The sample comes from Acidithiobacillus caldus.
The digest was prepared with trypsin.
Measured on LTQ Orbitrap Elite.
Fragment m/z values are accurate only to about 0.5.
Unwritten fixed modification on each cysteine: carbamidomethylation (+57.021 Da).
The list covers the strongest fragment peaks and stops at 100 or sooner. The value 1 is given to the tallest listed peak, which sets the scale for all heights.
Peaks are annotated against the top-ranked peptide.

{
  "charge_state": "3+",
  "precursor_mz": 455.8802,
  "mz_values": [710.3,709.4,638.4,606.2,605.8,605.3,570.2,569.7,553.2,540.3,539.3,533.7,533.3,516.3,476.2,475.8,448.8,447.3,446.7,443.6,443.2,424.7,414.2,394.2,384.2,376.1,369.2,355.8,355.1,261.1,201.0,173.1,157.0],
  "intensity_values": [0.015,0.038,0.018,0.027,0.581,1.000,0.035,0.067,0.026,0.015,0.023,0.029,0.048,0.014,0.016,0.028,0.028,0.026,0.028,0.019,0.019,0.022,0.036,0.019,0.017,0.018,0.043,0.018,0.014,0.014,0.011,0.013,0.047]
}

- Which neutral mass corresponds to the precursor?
  1364.619 Da, obtained as 3 × (m/z − 1.00728).

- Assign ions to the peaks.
  539.3 -> y4 | 569.7 -> y9^2 | 605.3 -> y10^2 +A | 157.0 -> b2 +GV | 414.2 -> b8^2 | 553.2 -> b10^2 +YD

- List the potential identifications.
  GVAAHYPMYDNK - confident, 99%